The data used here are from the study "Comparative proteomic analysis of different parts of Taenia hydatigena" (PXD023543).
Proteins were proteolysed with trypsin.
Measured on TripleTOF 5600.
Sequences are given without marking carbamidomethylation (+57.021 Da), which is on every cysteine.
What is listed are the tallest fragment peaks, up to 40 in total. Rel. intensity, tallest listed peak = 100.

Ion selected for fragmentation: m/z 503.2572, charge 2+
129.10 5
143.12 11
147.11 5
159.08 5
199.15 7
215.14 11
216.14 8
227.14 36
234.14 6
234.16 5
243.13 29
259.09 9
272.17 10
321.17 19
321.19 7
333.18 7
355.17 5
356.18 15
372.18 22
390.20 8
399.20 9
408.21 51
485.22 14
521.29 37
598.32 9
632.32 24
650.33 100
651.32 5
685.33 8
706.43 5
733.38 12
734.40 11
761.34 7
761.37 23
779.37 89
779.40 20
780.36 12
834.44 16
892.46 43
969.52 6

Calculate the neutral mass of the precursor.
The expression (m/z − 1.00728) × 2 evaluates to 1004.500 Da.

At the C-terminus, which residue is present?
The residue is lysine (K).

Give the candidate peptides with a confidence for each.
[Acetyl]-ALEEISSSK
Match confidence: 99%
Alternative assignments: nothing close

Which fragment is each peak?
  129.10 y1-H2O
  147.11 y1
  199.15 a2
  216.14 y2-H2O
  227.14 b2
  234.14 y2
  243.13 LE internal
  259.09 EE internal
  321.17 y3
  356.18 b3
  372.18 LEE internal
  390.20 y7++
  408.21 y4
  485.22 b4
  521.29 y5
  598.32 b5
  632.32 y6-H2O
  650.33 y6
  685.33 b6
  761.37 y7-H2O
  779.37 y7
  892.46 y8

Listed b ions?
b2, b3, b4, b5 and b6.

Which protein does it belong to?
S-formylglutathione hydrolase (TcWFU_005435, A0ABR4QDZ8, Taenia crassiceps), residues 2 to 10.

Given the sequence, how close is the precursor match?
The error is -2.7 ppm relative to the theoretical m/z of 503.2586.